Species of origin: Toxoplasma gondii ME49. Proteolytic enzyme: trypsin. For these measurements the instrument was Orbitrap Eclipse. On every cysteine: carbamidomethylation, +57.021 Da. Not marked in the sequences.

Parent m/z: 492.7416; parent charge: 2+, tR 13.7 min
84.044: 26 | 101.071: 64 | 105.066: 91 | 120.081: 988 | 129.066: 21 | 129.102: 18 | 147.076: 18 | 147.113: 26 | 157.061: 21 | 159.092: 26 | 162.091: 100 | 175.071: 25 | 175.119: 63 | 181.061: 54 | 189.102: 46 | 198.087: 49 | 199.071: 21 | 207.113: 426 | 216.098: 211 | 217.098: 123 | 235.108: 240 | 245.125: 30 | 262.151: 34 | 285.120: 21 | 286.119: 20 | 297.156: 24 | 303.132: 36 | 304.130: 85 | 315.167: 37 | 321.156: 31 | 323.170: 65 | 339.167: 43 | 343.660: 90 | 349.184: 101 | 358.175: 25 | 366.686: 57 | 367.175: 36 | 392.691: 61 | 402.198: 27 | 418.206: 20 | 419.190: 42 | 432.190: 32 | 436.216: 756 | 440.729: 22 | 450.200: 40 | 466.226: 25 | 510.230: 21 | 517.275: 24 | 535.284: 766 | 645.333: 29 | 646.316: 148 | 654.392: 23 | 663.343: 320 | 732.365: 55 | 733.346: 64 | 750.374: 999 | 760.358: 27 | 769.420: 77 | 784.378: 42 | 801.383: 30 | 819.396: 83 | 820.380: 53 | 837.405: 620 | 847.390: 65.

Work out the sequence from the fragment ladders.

Since the precursor at m/z 492.7416 has charge 2+, its neutral mass is 983.469 Da.

Reading from the C-terminal end, the y series starts at water plus a proton (19.018):
y1 175.119: +156.101 = R
y2 262.151: +87.032 = S
y3 349.184: +87.033 = S
y4 436.216: +87.032 = S
y5 535.284: +99.068 = V
y6 663.343: +128.059 = Q
y7 750.374: +87.031 = S
y8 837.405: +87.031 = S
Delta mass, final y ion to intact peptide (MH+): 147.07 = F

b series, reading in from the N-terminus, initial value a proton (1.007):
b2 235.108: +234.101 = a gap, perhaps A + Y, or F + S, or H + P
b4 450.200: +215.092 = a gap, perhaps N + T, or Q + S

The peptide FSSQVSSSR is the match, with a theoretical mass of 983.467 Da.

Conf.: near certain
Peak annotations: y1 175.119 | y2 262.151 | y3 349.184 | y4 436.216 | y5 535.284 | y6 663.343 | y7 750.374 | y8 837.405 | b2 235.108 | b4 450.200 | y2-NH3 245.125 | y4-H2O 418.206 | y4-NH3 419.190 | y5-H2O 517.275 | y6-H2O 645.333 | y6-NH3 646.316 | y6-H2O(2+) 323.170 | y7-H2O 732.365 | y7-NH3 733.346 | y7-H2O(2+) 366.686 | y7-NH3(2+) 367.175 | y8-H2O 819.396 | y8-NH3 820.380 | b2-H2O 217.098 | b3-H2O 304.130 | b4-H2O 432.190 | a2 207.113 | int. SS-CO 147.076 | int. SS-H2O 157.061 | int. SS 175.071 | int. SQ-H2O 198.087 | int. SQ 216.098 | int. SSQ-H2O 285.120 | int. SQV-H2O 297.156 | int. SSQ 303.132 | int. SQV 315.167 | int. SSQV 402.198 | immonium Q-NH3 84.044 | immonium Q 101.071 | immonium F 120.081